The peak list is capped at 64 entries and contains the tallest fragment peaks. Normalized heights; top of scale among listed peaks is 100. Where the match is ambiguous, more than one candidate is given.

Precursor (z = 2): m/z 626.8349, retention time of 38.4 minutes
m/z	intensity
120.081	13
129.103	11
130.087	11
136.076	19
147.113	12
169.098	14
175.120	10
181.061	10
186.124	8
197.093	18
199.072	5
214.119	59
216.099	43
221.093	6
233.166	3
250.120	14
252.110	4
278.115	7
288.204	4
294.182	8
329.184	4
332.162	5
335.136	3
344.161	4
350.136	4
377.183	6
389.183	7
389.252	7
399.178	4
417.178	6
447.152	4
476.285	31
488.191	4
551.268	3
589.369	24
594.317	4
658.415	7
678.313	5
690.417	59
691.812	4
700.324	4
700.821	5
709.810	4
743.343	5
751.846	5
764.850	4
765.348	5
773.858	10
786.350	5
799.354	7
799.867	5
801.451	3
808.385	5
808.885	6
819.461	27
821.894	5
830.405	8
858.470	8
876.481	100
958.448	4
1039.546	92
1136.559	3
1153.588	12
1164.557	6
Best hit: VNYGETLSTLR (99%)
Chemical formula: C54H89N15O19
Precursor mass error: +7.4 ppm
Share of listed intensity explained: 66%
Source protein: Kinesin-like protein KIF16B (KIF16B, Q96L93)
Measured neutral mass: 1251.655 Da
Matched peaks: 175.120 y1, 288.204 y2, 389.252 y3, 476.285 y4, 589.369 y5, 690.417 y6, 819.461 y7, 876.481 y8, 1039.546 y9, 1153.588 y10, 214.119 b2, 377.183 b3, 801.451 y7-H2O, 858.470 y8-H2O, 1136.559 y10-NH3, 197.093 b2-NH3, 417.178 b4-NH3, 186.124 a2, 221.093 internal YG, 250.120 internal NY-CO, 278.115 internal NY, 335.136 internal NYG, 350.136 internal YGE, 136.076 immonium Y

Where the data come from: The material is from Homo sapiens. Tandem mass spectra were obtained by HCD.